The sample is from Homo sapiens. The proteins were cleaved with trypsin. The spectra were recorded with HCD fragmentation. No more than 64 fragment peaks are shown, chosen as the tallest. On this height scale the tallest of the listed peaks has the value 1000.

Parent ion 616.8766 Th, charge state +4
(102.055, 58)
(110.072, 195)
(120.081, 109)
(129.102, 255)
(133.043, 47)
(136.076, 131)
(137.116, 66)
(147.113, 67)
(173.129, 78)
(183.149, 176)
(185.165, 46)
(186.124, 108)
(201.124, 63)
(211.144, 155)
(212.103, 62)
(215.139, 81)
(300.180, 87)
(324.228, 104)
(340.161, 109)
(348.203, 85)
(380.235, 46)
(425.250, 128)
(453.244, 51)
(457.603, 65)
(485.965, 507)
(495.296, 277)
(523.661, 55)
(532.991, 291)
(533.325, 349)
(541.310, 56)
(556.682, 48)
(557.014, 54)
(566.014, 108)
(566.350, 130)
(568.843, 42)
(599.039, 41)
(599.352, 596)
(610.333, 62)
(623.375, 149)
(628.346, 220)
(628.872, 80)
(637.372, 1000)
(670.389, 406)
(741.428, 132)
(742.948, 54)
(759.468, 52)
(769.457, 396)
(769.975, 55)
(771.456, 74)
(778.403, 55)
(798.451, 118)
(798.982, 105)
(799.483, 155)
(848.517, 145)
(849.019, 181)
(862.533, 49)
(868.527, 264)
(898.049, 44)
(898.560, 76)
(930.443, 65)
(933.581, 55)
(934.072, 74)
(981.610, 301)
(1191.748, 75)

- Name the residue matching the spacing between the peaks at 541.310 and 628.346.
  The gap equals 87.036 and corresponds to serine (S), which has a residue mass of 87.032.

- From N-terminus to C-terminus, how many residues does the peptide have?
  Residues: 23.

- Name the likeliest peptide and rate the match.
  ERALASLGKPLHPLLVVAPNQLK
Assignment confidence: 99%
Close rivals: nothing close

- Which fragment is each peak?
  637.372: b12^2; 599.352: y5; 670.389: y6; 769.457: y7; 533.325: b15^3 M+1; 981.610: y9; 532.991: b15^3; 495.296: b14^3; 868.527: y8; 129.102: y1-H2O; 628.346: b6; 110.072: imm. H; 849.019: b16^2 M+1; 183.149: int PL-CO; 799.483: b15^2 M+1; 211.144: int PL; 848.517: b16^2; 741.428: b7; 566.350: b16^3 M+1; 425.250: b12^3; 798.451: b8; 340.161: b3-NH3; 566.014: b16^3; 186.124: int GK; 798.982: b15^2; 324.228: int PLL; 300.180: y5^2; 348.203: int PLH; 173.129: int SL-CO; 1191.748: y11; 147.113: y1; 457.603: b13^3; 201.124: int SL; 212.103: int PN; 610.333: b6-H2O; 102.055: a1; 541.310: b5; 769.975: y14^2; 453.244: b4-NH3; 862.533: y16^2; 898.049: b17^2; 568.843: b11^2; 599.039: b17^3

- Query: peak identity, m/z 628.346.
  The peak at m/z 628.346 is b6: the first 6 residues (ERALAS), charge 1+.

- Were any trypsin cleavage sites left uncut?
  1 (after R2).